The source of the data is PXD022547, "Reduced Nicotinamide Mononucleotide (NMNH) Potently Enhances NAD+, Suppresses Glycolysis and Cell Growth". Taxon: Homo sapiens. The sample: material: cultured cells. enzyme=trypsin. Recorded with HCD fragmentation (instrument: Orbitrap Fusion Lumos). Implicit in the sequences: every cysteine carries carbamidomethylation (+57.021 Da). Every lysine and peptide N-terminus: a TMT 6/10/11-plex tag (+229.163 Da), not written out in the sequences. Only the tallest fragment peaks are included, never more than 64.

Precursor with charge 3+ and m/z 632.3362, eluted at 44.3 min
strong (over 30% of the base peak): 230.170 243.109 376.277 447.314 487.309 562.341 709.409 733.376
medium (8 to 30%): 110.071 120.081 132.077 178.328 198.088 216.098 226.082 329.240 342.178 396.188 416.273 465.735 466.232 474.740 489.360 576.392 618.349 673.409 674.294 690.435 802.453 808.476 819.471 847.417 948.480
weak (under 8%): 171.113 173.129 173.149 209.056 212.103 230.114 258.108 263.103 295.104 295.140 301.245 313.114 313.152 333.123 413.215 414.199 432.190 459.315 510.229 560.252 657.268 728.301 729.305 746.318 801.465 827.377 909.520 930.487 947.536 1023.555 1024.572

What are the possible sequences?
{"VSAMDNTQENSLK": 0.99}

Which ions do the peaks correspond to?
376.28  y1
489.36  y2
576.39  y3
690.44  y4
819.47  y5
947.54  y6
329.24  b1
416.27  b2
487.31  b3
618.35  b4
733.38  b5
847.42  b6
673.41  y4-NH3
801.47  y5-H2O
802.45  y5-NH3
301.25  a1
459.32  a3
230.17  intact tag